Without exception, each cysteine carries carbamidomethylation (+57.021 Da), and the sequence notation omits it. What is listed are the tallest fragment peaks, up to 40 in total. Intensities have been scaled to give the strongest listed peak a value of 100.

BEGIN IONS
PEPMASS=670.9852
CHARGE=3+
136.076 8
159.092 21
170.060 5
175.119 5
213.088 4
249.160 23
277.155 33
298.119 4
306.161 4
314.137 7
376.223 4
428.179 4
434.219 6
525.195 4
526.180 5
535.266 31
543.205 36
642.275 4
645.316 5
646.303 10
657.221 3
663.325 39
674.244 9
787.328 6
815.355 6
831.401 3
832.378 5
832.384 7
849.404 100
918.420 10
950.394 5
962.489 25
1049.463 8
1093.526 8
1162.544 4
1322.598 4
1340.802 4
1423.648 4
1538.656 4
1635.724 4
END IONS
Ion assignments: 175.119 -> y(1), 306.161 -> y(2), 434.219 -> y(3), 535.266 -> y(4), 663.325 -> y(5), 849.404 -> y(6), 962.489 -> y(7), 1093.526 -> y(8), 1322.598 -> y(10), 1423.648 -> y(11), 1635.724 -> y(13), 277.155 -> b(2), 376.223 -> b(3), 918.420 -> b(8), 1049.463 -> b(9), 1162.544 -> b(10), 645.316 -> y(5)-18, 646.303 -> y(5)-17, 831.401 -> y(6)-18, 832.378 -> y(6)-17, 249.160 -> a(2), 213.088 -> internal PD, 314.137 -> internal PDT, 428.179 -> internal PDTN, 543.205 -> internal PDTND, 674.244 -> internal PDTNDM, 136.076 -> immonium Y, 159.092 -> immonium W
Ranked matches: {"YLVPDTNDMIWQTQMR": "confident, 99%"}
Mods: none
Chemical formula: C88H135N23O27S2
Calculated mass: 2009.9339 Da
Matched intensity: 88%
Backbone bonds with an ion: 12 of 15
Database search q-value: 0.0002
Neutral mass: 2009.934 Da

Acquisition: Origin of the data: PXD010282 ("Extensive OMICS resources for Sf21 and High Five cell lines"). The study's record names Spodoptera frugiperda and Trichoplusia ni. Sample conditions: strain: High Five; material: cells; extract: tryptic peptides, high pH reversed-phase prefractionated; method: MaxQuant Andromeda peak list, HCD FTMS. Protease for the digest: trypsin. Fragment m/z values are singly charged equivalents where a charge could be assigned, and as recorded otherwise.